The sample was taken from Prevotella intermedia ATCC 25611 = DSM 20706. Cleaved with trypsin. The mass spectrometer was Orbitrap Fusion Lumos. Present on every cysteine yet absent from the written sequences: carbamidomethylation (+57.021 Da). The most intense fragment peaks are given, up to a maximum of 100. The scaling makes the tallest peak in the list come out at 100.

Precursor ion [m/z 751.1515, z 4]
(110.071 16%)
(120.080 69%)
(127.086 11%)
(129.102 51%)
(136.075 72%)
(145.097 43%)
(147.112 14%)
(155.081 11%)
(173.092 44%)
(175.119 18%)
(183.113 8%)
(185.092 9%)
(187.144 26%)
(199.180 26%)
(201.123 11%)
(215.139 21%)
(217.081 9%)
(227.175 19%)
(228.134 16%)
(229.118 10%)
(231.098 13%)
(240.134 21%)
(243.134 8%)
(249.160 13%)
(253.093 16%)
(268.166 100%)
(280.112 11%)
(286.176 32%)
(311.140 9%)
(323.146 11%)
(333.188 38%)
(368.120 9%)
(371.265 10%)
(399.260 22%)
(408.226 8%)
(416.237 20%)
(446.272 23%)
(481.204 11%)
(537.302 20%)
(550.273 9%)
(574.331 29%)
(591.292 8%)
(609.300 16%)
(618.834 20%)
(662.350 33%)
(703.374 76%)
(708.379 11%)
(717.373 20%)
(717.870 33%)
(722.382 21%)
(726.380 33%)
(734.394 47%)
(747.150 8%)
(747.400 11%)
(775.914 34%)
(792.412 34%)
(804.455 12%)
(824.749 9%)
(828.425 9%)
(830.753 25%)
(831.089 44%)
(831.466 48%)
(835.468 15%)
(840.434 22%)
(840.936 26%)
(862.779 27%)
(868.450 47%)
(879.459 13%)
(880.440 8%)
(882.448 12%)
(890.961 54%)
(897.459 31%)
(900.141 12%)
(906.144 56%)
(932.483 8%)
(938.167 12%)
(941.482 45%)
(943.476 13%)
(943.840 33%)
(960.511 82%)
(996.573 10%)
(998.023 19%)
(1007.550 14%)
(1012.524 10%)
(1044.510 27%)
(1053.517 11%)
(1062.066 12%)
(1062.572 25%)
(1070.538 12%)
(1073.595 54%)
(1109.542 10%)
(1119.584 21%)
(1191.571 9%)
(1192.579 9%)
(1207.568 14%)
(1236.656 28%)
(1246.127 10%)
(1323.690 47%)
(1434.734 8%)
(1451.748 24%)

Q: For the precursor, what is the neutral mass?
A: It is 3000.577 Da, since (m/z − 1.00728) × 4 gives that value.

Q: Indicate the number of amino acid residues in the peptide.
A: 26 residues.

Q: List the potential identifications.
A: ATLLIDHDKLTTEVQSYLEKEQIGTR (confident, 99%)

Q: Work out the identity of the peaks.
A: b3-18 = 268.166; y8 = 960.511; y6 = 703.374; immonium Y = 136.075; y23^3 = 906.144; y15^2 = 890.961; y9 = 1073.595; y7 = 831.466; y11 = 1323.690; y22^3 = 868.450; y16^2 = 941.482; b2 = 173.092; y21^3 iso1 = 831.089; a2 = 145.097; y3 = 333.188; y20^3 = 792.412; b13-17^2 = 717.870; y24^3 = 943.840; y11^2 = 662.350; b3 = 286.176; y5 = 574.331; y10 = 1236.656; y14^2 iso1 = 840.936; int TL-28 = 187.144; int LL-28 = 199.180; y21^3 = 830.753; y18^2 iso1 = 1062.572; y4 = 446.272; b4 = 399.260; y14^2 = 840.434; y19^2 = 1119.584; int TL = 215.139; y7^2 = 416.237; y10^2 = 618.834; y9^2 = 537.302; int LL = 227.175; y17^2 = 998.023; y1 = 175.119; immonium H = 110.071; int VQ = 228.134; int DH = 253.093; b9 = 1007.550; y8-17 = 943.476; b8 = 879.459; int TE = 231.098; y15-17^2 = 882.448; y18^2 = 1062.066; b2-18 = 155.081; y18^3 = 708.379; int IDHD = 481.204; int ID-28 = 201.123; a4 = 371.265; int ID = 229.118; int DHD = 368.120; y16-18^2 = 932.483; int LE = 243.134

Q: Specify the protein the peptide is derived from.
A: Peptidase M24 (CUC04_08080, A0A2G9II95), residues 230 to 255; it is shared, with other genes numbering 7.